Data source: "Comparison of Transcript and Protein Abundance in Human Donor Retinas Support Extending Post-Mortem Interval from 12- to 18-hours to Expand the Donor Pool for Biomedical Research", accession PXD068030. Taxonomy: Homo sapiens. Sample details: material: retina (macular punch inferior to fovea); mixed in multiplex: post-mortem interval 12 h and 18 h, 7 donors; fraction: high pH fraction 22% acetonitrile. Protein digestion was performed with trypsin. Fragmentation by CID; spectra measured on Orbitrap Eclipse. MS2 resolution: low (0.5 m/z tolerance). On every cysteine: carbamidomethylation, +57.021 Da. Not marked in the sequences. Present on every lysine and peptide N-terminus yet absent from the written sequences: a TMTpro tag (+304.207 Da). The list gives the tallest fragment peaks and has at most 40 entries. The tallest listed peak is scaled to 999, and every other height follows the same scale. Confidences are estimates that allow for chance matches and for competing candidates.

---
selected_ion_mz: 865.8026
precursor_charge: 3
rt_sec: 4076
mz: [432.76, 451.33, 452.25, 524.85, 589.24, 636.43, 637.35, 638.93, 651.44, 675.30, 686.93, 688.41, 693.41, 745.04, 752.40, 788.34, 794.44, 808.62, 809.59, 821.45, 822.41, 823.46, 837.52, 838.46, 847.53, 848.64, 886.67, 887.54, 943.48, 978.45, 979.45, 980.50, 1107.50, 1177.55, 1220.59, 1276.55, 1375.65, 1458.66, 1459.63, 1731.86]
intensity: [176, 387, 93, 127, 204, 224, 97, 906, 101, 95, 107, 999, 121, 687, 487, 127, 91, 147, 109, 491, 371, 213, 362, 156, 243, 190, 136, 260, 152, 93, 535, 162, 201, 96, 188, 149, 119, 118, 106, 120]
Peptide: TAGAGTGEVEVVIQDPMGQK
Conf.: 90%
PTMs: only the fixed ones
Calculated monoisotopic mass: 2594.3871 Da
Mass error: -0.4 ppm
Intensity explained: 54%
Cleavages seen: 9 of 19
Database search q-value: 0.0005
Protein: Filamin-A (FLNA, P21333)
Protein positions: 408-427
Specificity: one end was not made by the enzyme
Order not fixed by the main ion series: T1-V9, P16-M17, G18-Q19
Peak assignments:
451.33	y(1)+
636.43	y(3)+
432.76	y(5)++
979.45	y(6)+
1107.50	y(7)+
1220.59	y(8)+
524.85	b(9)++
1177.55	b(10)+
589.24	b(10)++
1276.55	b(11)+
638.93	b(11)++
1375.65	b(12)+
688.41	b(12)++
745.04	b(13)++
1731.86	b(15)+
452.25	y(1)+ isotope
637.35	y(3)+ isotope